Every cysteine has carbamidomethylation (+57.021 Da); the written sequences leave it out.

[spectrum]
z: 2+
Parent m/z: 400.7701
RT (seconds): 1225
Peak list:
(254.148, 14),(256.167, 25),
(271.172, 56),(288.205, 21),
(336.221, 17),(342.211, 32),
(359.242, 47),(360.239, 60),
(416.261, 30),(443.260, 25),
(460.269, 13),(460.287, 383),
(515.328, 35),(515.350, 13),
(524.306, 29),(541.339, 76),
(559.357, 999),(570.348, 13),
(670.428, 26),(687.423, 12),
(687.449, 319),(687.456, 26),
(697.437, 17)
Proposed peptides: {"IKVTAIR": "secure, 99%"}
Monoisotopic mass: 799.5280 Da
Share of listed intensity explained: 87%
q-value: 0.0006
Order not shown by the fragments: I6-R7
Fragment matches:
271.17 → y2-NH3
288.21 → y2
342.21 → y3-NH3
359.24 → y3
443.26 → y4-NH3
460.29 → y4
541.34 → y5-H2O
559.36 → y5
670.43 → y6-NH3
687.45 → y6

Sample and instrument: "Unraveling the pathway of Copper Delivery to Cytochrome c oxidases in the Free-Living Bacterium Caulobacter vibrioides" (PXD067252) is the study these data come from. The biological material was derived from Caulobacter vibrioides NA1000. Recorded for this sample: strain: NA1000; material: whole cells. The protease used was trypsin. Recorded on timsTOF Pro.